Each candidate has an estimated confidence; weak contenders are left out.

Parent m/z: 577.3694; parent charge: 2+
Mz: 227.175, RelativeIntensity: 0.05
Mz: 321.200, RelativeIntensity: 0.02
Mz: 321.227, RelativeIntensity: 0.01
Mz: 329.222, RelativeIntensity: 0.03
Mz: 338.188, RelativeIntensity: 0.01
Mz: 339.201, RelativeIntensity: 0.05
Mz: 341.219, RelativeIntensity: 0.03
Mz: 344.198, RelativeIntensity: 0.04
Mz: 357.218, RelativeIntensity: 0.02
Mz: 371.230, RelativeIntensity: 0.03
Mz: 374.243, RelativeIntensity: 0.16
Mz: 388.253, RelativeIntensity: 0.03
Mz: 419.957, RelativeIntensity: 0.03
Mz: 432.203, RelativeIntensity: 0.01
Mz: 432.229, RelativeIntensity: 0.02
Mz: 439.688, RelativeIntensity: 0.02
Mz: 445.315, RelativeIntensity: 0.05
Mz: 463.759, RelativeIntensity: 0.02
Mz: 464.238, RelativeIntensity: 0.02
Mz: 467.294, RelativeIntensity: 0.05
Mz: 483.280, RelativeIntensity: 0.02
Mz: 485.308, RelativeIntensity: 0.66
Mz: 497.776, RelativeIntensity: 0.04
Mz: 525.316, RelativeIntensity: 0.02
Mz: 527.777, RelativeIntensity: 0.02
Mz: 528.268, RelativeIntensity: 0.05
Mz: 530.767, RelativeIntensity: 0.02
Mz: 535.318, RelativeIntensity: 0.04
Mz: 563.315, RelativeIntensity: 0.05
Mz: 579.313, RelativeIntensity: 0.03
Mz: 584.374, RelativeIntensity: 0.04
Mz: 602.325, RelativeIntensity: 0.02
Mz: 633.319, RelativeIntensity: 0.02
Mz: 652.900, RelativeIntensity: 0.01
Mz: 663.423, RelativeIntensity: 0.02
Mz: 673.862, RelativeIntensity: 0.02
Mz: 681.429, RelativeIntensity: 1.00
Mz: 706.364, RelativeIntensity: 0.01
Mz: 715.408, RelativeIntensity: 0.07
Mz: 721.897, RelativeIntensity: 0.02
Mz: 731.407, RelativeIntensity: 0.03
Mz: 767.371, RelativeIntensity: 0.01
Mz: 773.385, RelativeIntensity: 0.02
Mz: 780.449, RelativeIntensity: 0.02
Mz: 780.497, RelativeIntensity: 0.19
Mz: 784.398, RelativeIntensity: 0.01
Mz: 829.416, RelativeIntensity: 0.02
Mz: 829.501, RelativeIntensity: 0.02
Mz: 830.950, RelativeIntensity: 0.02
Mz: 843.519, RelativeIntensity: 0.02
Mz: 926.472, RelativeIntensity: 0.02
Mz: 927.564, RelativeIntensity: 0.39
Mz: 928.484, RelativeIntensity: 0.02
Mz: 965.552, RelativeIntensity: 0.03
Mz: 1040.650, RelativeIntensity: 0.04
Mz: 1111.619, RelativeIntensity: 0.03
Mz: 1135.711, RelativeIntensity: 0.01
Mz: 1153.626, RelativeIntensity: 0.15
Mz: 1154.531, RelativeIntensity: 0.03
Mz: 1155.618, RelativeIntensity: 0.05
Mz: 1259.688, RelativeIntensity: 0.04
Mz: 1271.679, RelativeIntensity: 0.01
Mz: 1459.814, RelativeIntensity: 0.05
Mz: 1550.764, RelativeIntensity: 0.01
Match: IIFVPVPQLK
Match confidence: confident, 99%
Modified residues: none
Molecular formula: C58H96N12O12
Theoretical neutral mass: 1152.7271 Da
Precursor error: -2.4 ppm
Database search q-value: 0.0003
Identified fragments:
Mz: 227.175, RelativeIntensity: 0.05, id: b2
Mz: 321.200, RelativeIntensity: 0.02, id: unassigned
Mz: 321.227, RelativeIntensity: 0.01, id: unassigned
Mz: 329.222, RelativeIntensity: 0.03, id: unassigned
Mz: 338.188, RelativeIntensity: 0.01, id: unassigned
Mz: 339.201, RelativeIntensity: 0.05, id: PQL internal
Mz: 341.219, RelativeIntensity: 0.03, id: y6^2+
Mz: 344.198, RelativeIntensity: 0.04, id: FVP internal
Mz: 357.218, RelativeIntensity: 0.02, id: unassigned
Mz: 371.230, RelativeIntensity: 0.03, id: y3-NH3
Mz: 374.243, RelativeIntensity: 0.16, id: b3
Mz: 388.253, RelativeIntensity: 0.03, id: y3
Mz: 419.957, RelativeIntensity: 0.03, id: unassigned
Mz: 432.203, RelativeIntensity: 0.01, id: unassigned
Mz: 432.229, RelativeIntensity: 0.02, id: unassigned
Mz: 439.688, RelativeIntensity: 0.02, id: unassigned
Mz: 445.315, RelativeIntensity: 0.05, id: unassigned
Mz: 463.759, RelativeIntensity: 0.02, id: unassigned
Mz: 464.238, RelativeIntensity: 0.02, id: unassigned
Mz: 467.294, RelativeIntensity: 0.05, id: y4-H2O
Mz: 483.280, RelativeIntensity: 0.02, id: unassigned
Mz: 485.308, RelativeIntensity: 0.66, id: y4
Mz: 497.776, RelativeIntensity: 0.04, id: unassigned
Mz: 525.316, RelativeIntensity: 0.02, id: unassigned
Mz: 527.777, RelativeIntensity: 0.02, id: unassigned
Mz: 528.268, RelativeIntensity: 0.05, id: unassigned
Mz: 530.767, RelativeIntensity: 0.02, id: unassigned
Mz: 535.318, RelativeIntensity: 0.04, id: unassigned
Mz: 563.315, RelativeIntensity: 0.05, id: unassigned
Mz: 579.313, RelativeIntensity: 0.03, id: unassigned
Mz: 584.374, RelativeIntensity: 0.04, id: y5
Mz: 602.325, RelativeIntensity: 0.02, id: unassigned
Mz: 633.319, RelativeIntensity: 0.02, id: unassigned
Mz: 652.900, RelativeIntensity: 0.01, id: unassigned
Mz: 663.423, RelativeIntensity: 0.02, id: unassigned
Mz: 673.862, RelativeIntensity: 0.02, id: unassigned
Mz: 681.429, RelativeIntensity: 1.00, id: y6
Mz: 706.364, RelativeIntensity: 0.01, id: unassigned
Mz: 715.408, RelativeIntensity: 0.07, id: unassigned
Mz: 721.897, RelativeIntensity: 0.02, id: unassigned
Mz: 731.407, RelativeIntensity: 0.03, id: unassigned
Mz: 767.371, RelativeIntensity: 0.01, id: unassigned
Mz: 773.385, RelativeIntensity: 0.02, id: unassigned
Mz: 780.449, RelativeIntensity: 0.02, id: unassigned
Mz: 780.497, RelativeIntensity: 0.19, id: y7
Mz: 784.398, RelativeIntensity: 0.01, id: unassigned
Mz: 829.416, RelativeIntensity: 0.02, id: unassigned
Mz: 829.501, RelativeIntensity: 0.02, id: unassigned
Mz: 830.950, RelativeIntensity: 0.02, id: unassigned
Mz: 843.519, RelativeIntensity: 0.02, id: unassigned
Mz: 926.472, RelativeIntensity: 0.02, id: unassigned
Mz: 927.564, RelativeIntensity: 0.39, id: y8
Mz: 928.484, RelativeIntensity: 0.02, id: unassigned
Mz: 965.552, RelativeIntensity: 0.03, id: unassigned
Mz: 1040.650, RelativeIntensity: 0.04, id: y9
Mz: 1111.619, RelativeIntensity: 0.03, id: unassigned
Mz: 1135.711, RelativeIntensity: 0.01, id: unassigned
Mz: 1153.626, RelativeIntensity: 0.15, id: unassigned
Mz: 1154.531, RelativeIntensity: 0.03, id: unassigned
Mz: 1155.618, RelativeIntensity: 0.05, id: unassigned
Mz: 1259.688, RelativeIntensity: 0.04, id: unassigned
Mz: 1271.679, RelativeIntensity: 0.01, id: unassigned
Mz: 1459.814, RelativeIntensity: 0.05, id: unassigned
Mz: 1550.764, RelativeIntensity: 0.01, id: unassigned

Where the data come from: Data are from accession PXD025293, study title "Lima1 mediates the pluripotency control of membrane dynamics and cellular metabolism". The specimen is from Mus musculus. The study examines the role of Lima1 in mouse embryos and pluripotent stem cells, including its control by the naive pluripotency circuit and its function in membrane blebbing and mitochondrial energetics. This proteomics dataset identifies potential Lima1 interactors by proximity-dependent biotinylation followed by enrichment of biotinylated peptides. The sample: treatment: proximity-dependent biotinylation of Lima1 interactors; extract: anti-biotin antibody enrichment of biotinylated peptides. Enzymatic digestion was performed using trypsin. Spectra from timsTOF Pro. Fragment peaks have been charge-reduced to 1+ wherever their charge could be determined.